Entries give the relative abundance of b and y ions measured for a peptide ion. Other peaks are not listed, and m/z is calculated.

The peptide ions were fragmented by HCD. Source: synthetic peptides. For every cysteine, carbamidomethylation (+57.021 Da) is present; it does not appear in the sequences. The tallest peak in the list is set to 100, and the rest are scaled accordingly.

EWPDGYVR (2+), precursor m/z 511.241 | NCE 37
175.1190	32	y1
274.1874	7	y2
316.1292	1	b2
353.6796	26	y6²⁺
437.2507	4	y3
494.2722	97	y4
609.2991	68	y5
706.3519	100	y6

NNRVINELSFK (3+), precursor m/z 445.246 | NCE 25
147.1128	20	y1
193.1008	11	b3²⁺
229.0931	3	b2
242.6350	13	b4²⁺
247.6523	4	y4²⁺
294.1812	18	y2
299.1770	5	b5²⁺
356.1985	5	b6²⁺
369.1951	14	y6²⁺
381.2133	81	y3
385.1942	32	b3
420.7198	6	b7²⁺
425.7371	30	y7²⁺
484.2627	86	b4
494.2973	54	y4
520.7778	2	b9²⁺
553.3218	26	y9²⁺
597.3467	27	b5
610.3433	54	y10²⁺
623.3399	40	y5
711.3896	11	b6
737.3828	100	y6
840.4323	11	b7
850.4669	16	y7
949.5353	1	y8

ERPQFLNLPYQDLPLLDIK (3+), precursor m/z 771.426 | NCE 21
147.1128	3	y1
260.1969	5	y2
286.1510	5	b2
329.6690	1	b5²⁺
349.7260	3	y6²⁺
375.2238	6	y3
386.2110	2	b6²⁺
406.2680	1	y7²⁺
443.2325	18	b7²⁺
488.3079	3	y4
499.7745	46	b8²⁺
511.2623	2	b4
527.8108	4	y9²⁺
548.3009	11	b9²⁺
601.3920	1	y5
629.8326	6	b10²⁺
657.8688	91	y11²⁺
693.8619	10	b11²⁺
698.4447	31	y6
714.4109	12	y12²⁺
751.3754	15	b12²⁺
771.4148	100	b6
771.4323	100	y13²⁺
807.9174	14	b13²⁺
811.5287	7	y7
827.9744	2	y14²⁺
856.4437	1	b14²⁺
885.4577	25	b7
912.9858	3	b15²⁺
926.5557	21	y8
969.5278	3	b16²⁺
998.5418	50	b8
1014.0642	5	y17²⁺
1027.0413	3	b17²⁺
1054.6143	11	y9
1083.5834	1	b18²⁺
1217.6776	8	y10
1258.6578	4	b10
1314.7303	32	y11
1427.8145	1	y12
1541.8574	1	y13

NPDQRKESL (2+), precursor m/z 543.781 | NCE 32
132.1019	5	y1
212.1030	5	b2
219.1339	11	y2
327.1299	3	b3
348.1765	1	y3
370.1959	1	b6²⁺
380.7192	13	y6²⁺
434.7172	9	b7²⁺
438.2327	14	y7²⁺
476.2715	2	y4
478.2332	11	b8²⁺
486.7591	100	y8²⁺
611.2896	1	b5
632.3726	5	y5
739.3846	3	b6
760.4312	22	y6
868.4272	3	b7
875.4581	17	y7
955.4592	2	b8
972.5109	9	y8

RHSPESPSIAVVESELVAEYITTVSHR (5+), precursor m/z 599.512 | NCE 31
175.1190	11	y1
312.1779	3	y2
347.6670	4	b6²⁺
350.6905	4	y6²⁺
381.1993	3	b3
399.2099	13	y3
439.7094	31	b8²⁺
488.7642	5	y8²⁺
496.2514	27	b9²⁺
498.2783	5	y4
531.7700	100	b10²⁺
553.2855	4	y9²⁺
581.3042	36	b11²⁺
588.8040	15	y10²⁺
630.8384	9	b12²⁺
638.3383	13	y11²⁺
694.3267	9	b6
694.8802	10	y12²⁺
695.3597	12	b13²⁺
700.3737	29	y6
759.4016	11	y13²⁺
802.9175	12	y14²⁺
803.3970	16	b15²⁺
813.4577	13	y7
867.4388	11	y15²⁺
878.4115	11	b8
976.5211	15	y8
1062.5327	11	b10
1105.5636	10	y9
1161.6011	4	b11
1176.6007	19	y10
1275.6692	4	y11

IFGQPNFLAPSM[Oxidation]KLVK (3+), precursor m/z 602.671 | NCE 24
147.1128	2	y1
246.1812	1	y2
261.1598	23	b2
318.1812	3	b3
359.2653	1	y3
409.7439	6	y7²⁺
445.2624	3	y8²⁺
446.2398	6	b4
501.8044	1	y9²⁺
543.2925	2	b5
575.3386	1	y10²⁺
632.3601	1	y11²⁺
657.3355	3	b6
680.8865	66	y12²⁺
721.4277	1	y6
724.3738	2	b13²⁺
744.9158	3	y13²⁺
773.4265	100	y14²⁺
804.4039	5	b7
818.4804	14	y7
830.4500	1	b15²⁺
846.9608	36	y15²⁺
889.5176	6	y8
917.4880	1	b8
988.5251	1	b9
1002.6016	2	y9
1149.6700	1	y10
1263.7130	1	y11
1360.7657	1	y12

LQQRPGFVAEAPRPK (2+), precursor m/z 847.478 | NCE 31
242.1499	14	b2
244.1656	15	y2
497.3195	12	y4
526.3096	27	b4
568.3566	58	y5
725.8993	100	b13²⁺
726.9072	11	y13²⁺
768.4363	7	y7
867.5047	7	y8
1126.6003	42	b10
1168.6473	63	y11
1197.6375	17	b11

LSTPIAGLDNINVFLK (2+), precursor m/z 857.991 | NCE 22
147.1128	3	y1
201.1234	1	b2
260.1969	3	y2
302.1711	1	b3
399.2238	1	b4
407.2653	9	y3
506.3337	1	y4
512.3079	4	b5
583.3450	6	b6
602.3402	1	y11²⁺
620.3766	4	y5
640.3665	1	b7
658.8823	1	y12²⁺
707.4086	100	y13²⁺
733.4607	1	y6
753.4505	2	b8
757.9325	27	y14²⁺
801.4485	2	y15²⁺
847.5036	3	y7
868.4775	1	b9
962.5306	8	y8
982.5204	1	b10
1075.6146	3	y9
1095.6045	1	b11
1132.6361	18	y10
1203.6732	11	y11
1209.6473	1	b12
1308.7158	2	b13
1316.7573	2	y12
1413.8101	5	y13
1455.7842	1	b14
1514.8577	1	y14
1568.8683	1	b15

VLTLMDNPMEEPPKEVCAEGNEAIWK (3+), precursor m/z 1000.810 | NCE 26
147.1128	8	y1
213.1598	78	b2
314.2074	70	b3
333.1921	66	y2
427.2915	13	b4
446.2762	14	y3
517.3133	17	y4
558.3320	5	b5
589.2690	3	y10²⁺
646.3559	4	y5
673.3589	7	b6
760.3988	3	y6
787.4019	10	b7
815.8983	9	y14²⁺
817.4203	18	y7
864.4247	100	y15²⁺
928.9460	5	y16²⁺
946.4629	10	y8
993.4673	5	y17²⁺
1017.5000	13	y9
1058.9875	5	y18²⁺
1107.5139	52	y19²⁺
1121.0154	2	b20²⁺
1144.5377	2	b10
1164.5354	19	y20²⁺
1177.5306	20	y10
1222.0488	27	y21²⁺
1276.5990	8	y11
1287.5691	26	y22²⁺
1344.1111	10	y23²⁺
1394.6350	16	y24²⁺
1405.6416	7	y12
1630.7894	4	y14
1724.8234	2	b15
1727.8422	19	y15

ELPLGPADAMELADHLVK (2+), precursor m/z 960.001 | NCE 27
147.1128	1	y1
243.1339	3	b2
246.1812	1	y2
340.1867	4	b3
359.2653	1	y3
453.2708	1	b4
496.3242	3	y4
510.2922	4	b5
611.3511	2	y5
682.3882	2	y6
705.3583	6	y13²⁺
733.8690	14	y14²⁺
790.4111	2	y15²⁺
838.9374	100	y16²⁺
886.9480	1	b17²⁺
895.4795	4	y17²⁺
924.5149	3	y8
1055.5554	3	y9
1126.5925	4	y10
1241.6195	3	y11
1312.6566	1	y12
1409.7094	10	y13
1466.7308	8	y14
1579.8148	1	y15
1676.8677	1	y16

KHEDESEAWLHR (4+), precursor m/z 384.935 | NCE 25
133.5842	1	b2²⁺
156.5926	11	y2²⁺
175.1190	29	y1
198.1055	2	b3²⁺
213.1346	12	y3²⁺
228.1310	1	y5³⁺
255.6190	16	b4²⁺
266.1612	6	b2
271.1452	1	y6³⁺
300.1559	6	y7³⁺
306.1743	17	y4²⁺
312.1779	100	y2
320.1403	8	b5²⁺
341.6928	41	y5²⁺
343.1700	1	y8³⁺
363.6563	7	b6²⁺
371.4930	2	b9³⁺
381.5124	1	y9³⁺
395.2037	4	b3
406.2141	20	y6²⁺
425.2619	98	y3
428.1776	12	b7²⁺
449.7301	49	y7²⁺
454.8740	1	b11³⁺
463.6961	14	b8²⁺
470.2129	1	y11³⁺
510.2307	7	b4
514.2514	6	y8²⁺
556.7358	3	b9²⁺
571.7649	3	y9²⁺
611.3412	33	y4
639.2733	4	b5
682.3784	22	y5
726.3053	3	b6
811.4210	2	y6
855.3479	6	b7
898.4530	1	y7
926.3850	14	b8
1112.4644	1	b9

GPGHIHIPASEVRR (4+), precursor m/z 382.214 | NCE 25
155.0815	1	b2
175.1190	3	y1
212.1030	1	b3
215.6479	7	y3²⁺
272.1559	12	y7³⁺
300.1561	11	b6²⁺
309.8505	1	y8³⁺
323.6852	1	y5²⁺
331.2201	1	y2
349.1619	1	b4
355.5368	1	y9³⁺
356.6981	10	b7²⁺
359.2037	4	y6²⁺
393.2315	1	y10³⁺
399.2121	4	b12³⁺
405.2245	1	b8²⁺
407.7301	100	y7²⁺
430.2885	1	y3
438.9178	2	y11³⁺
457.9250	18	y12³⁺
462.2459	1	b5
464.2722	6	y8²⁺
484.2591	1	b10²⁺
490.2759	2	y13³⁺
532.8016	5	y9²⁺
548.7803	1	b11²⁺
589.3436	3	y10²⁺
599.3049	17	b6
646.3631	1	y5
712.3889	2	b7
717.4002	1	y6
814.4530	1	y7

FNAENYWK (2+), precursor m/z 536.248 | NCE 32
147.1128	32	y1
262.1186	86	b2
333.1557	10	b3
333.1921	83	y2
405.6927	1	y6²⁺
462.1983	2	b4
462.7141	1	y7²⁺
496.2554	28	y3
610.2984	49	y4
739.3409	33	y5
810.3781	100	y6
924.4210	50	y7

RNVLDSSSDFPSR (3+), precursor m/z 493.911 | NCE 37
175.1190	100	y1
180.1055	5	y3²⁺
242.1555	6	b4²⁺
262.1510	18	y2
271.1513	14	b2
359.2037	95	y3
370.2197	52	b3
483.3038	27	b4
506.2722	98	y4
598.3307	86	b5
621.2991	31	y5
685.3628	23	b6
708.3311	28	y6
772.3948	5	b7
795.3632	7	y7
882.3952	7	y8
974.4537	14	b9